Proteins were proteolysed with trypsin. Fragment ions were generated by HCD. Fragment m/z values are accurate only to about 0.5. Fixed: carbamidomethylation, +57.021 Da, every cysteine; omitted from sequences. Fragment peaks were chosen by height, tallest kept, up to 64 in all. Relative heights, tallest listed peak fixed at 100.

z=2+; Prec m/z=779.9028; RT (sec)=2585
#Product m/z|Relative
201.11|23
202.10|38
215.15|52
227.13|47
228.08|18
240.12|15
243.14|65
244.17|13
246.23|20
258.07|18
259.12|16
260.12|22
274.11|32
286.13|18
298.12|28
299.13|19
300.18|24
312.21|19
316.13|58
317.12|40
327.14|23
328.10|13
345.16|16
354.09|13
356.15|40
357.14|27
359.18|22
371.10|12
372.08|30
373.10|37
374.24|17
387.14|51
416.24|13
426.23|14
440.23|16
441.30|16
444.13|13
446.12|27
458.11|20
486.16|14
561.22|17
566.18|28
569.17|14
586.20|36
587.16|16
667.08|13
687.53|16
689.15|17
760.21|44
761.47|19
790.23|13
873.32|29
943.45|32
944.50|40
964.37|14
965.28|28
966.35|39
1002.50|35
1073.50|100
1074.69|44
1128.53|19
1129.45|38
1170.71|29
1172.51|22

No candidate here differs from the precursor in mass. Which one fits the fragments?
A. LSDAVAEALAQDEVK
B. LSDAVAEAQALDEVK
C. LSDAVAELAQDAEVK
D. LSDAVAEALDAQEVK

Answer C: LSDAVAELAQDAEVK. Matching the b and y ions to the spectrum gives 11 for A, 10 for B, 14 for C and 11 for D.

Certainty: secure
Fragment matches:
ion	m/z
y2	246.23
y4	446.12
y5	561.22
y7	760.21
y8	873.32
y9	1002.50
y10	1073.50
y11	1172.51
b2	201.11
b3	316.13
b4	387.14
b5	486.16
b3-18	298.12
a4	359.18
y10 M+1	1074.69